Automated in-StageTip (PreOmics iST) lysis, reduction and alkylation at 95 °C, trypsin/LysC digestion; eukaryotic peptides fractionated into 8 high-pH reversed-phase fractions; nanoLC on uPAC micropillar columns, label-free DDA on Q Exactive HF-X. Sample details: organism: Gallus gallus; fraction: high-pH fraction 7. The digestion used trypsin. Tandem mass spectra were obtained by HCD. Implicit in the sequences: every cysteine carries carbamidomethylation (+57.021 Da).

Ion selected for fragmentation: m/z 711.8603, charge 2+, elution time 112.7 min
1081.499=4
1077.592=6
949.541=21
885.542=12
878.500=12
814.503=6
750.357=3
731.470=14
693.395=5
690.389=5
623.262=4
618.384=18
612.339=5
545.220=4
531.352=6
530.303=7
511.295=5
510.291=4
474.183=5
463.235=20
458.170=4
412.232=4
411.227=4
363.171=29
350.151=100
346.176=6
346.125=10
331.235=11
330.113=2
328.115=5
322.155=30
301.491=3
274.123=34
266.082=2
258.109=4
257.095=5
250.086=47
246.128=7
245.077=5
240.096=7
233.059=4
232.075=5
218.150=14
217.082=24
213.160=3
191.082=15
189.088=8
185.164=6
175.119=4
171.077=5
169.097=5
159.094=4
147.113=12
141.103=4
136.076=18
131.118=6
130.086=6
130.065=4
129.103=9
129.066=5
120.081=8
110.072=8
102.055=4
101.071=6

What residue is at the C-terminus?
K (lysine).

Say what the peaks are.
* 147.113 = y1 +K
* 218.150 = y2 +A
* 331.235 = y3 +L
* 531.352 = y5 +SI
* 618.384 = y6 +S
* 731.470 = y7 +L
* 878.500 = y8 +M(+15.99)
* 949.541 = y9 +A
* 1077.592 = y10 +Q
* 217.082 = b2 +TD
* 346.125 = b3 +E
* 474.183 = b4 +Q
* 545.220 = b5 +A
* 129.103 = y1-H2O
* 130.086 = y1-NH3
* 814.503 = y8-CH4SO
* 885.542 = y9-CH4SO
* 530.303 = y10-H2O 2+
* 328.115 = b3-H2O
* 189.088 = a2
* 101.071 = immonium Q
* 102.055 = immonium E

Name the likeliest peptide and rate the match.
TDEQAM(+15.99)LSSILAK
Confidence: 99%

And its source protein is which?
Ragulator complex protein LAMTOR1 (LAMTOR1, A0A8V0XD39, Gallus gallus), residues 62 to 74.

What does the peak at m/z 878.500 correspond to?
m/z 878.500 is assigned as y8, that is, the last 8 residues (MLSSILAK), charge 1+.